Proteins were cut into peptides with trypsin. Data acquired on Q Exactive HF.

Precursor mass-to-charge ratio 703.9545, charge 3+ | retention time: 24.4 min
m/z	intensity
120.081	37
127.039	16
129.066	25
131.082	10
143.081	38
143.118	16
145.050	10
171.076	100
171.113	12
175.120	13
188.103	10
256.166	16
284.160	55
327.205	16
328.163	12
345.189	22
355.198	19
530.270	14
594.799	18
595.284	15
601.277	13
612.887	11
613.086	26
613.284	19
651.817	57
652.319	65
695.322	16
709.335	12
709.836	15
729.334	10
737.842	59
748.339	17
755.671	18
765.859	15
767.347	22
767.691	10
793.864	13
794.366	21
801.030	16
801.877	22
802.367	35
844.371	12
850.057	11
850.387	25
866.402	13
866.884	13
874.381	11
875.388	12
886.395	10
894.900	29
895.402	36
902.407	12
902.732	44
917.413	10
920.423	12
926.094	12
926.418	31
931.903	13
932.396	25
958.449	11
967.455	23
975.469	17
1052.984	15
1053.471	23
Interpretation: SC(cam)DC(cam)NGNIDLSRPGNC(cam)DR 90%
PTMs: carbamidomethylation on C2, carbamidomethylation on C4 and carbamidomethylation on C16
Formula: C78H128N30O33S3
Error: -0.3 ppm
Share of listed intensity explained: 15%
Cleavages seen: 6 of 17
Measured neutral mass: 2108.842 Da
Order not fixed by the main ion series: S1-C2, D3-C4, N5-N7, D9-S11, R12-D17
Peak identities:
175.120,y1
595.284,y10^2
651.817,y11^2
652.319,y11^2+i
794.366,y14^2
874.381,y7
875.388,y7+i
931.903,y16^2